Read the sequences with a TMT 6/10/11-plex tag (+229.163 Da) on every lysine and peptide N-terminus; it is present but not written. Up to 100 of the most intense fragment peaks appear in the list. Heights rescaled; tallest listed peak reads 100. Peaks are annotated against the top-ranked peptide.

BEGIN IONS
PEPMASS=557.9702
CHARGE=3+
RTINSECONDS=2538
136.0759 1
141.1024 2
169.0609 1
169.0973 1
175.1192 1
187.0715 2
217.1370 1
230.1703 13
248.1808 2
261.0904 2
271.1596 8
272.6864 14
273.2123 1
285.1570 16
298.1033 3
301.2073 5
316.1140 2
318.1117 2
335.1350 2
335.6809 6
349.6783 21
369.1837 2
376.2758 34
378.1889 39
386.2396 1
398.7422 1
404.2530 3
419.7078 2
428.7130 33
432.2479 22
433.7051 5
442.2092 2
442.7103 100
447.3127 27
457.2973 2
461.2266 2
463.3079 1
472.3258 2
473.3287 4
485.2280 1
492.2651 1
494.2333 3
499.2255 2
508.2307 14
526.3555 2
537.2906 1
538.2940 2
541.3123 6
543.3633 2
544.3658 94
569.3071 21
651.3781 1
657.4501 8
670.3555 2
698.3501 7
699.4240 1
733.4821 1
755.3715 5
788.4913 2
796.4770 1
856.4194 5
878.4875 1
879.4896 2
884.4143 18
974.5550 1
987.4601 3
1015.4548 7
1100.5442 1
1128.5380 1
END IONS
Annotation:
ion	m/z
int. PA-CO	141.1024
int. EG-H2O	169.0609
int. PA	169.0973
int. EG	187.0715
tag ion	230.1703
int. EM	261.0904
y3^2+	272.6864
a1	273.2123
b3^2+	285.1570
int. EGE-H2O	298.1033
b1	301.2073
int. EGE	316.1140
int. GEM	318.1117
b4^2+	349.6783
b5-H2O^2+	369.1837
y1	376.2758
b5^2+	378.1889
y5-NH3^2+	386.2396
a2	404.2530
b2	432.2479
b6-H2O^2+	433.7051
b6^2+	442.7103
y2	447.3127
b7-H2O^2+	499.2255
b7^2+	508.2307
y3-H2O	526.3555
a3	541.3123
y3	544.3658
b3	569.3071
y4	657.4501
a4	670.3555
b4	698.3501
b5	755.3715
y5	788.4913
a6	856.4194
b6	884.4143
y7	974.5550
a7	987.4601
b7	1015.4548
a8	1100.5442
b8	1128.5380
Proposed sequence: AMHEGEMLPAK - confident
PTMs: only the fixed ones | Mass error: -0.1 ppm | Backbone bonds with an ion: 10 of 10 | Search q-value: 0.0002 | Neutral mass: 1670.889 Da | Order taken from the database: none

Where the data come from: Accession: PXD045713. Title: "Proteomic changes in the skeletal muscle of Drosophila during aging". organism=Drosophila melanogaster. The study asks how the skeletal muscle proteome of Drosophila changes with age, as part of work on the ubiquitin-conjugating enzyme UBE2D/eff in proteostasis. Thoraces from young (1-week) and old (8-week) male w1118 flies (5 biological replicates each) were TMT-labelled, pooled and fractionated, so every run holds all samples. Sample details: run type: fraction series; strain: w1118; material: thorax (skeletal muscle), male; mixed conditions: age 1 week and 8 weeks; fraction: 14. Enzymatic digestion was performed using trypsin. Data were collected with HCD fragmentation on Orbitrap Fusion.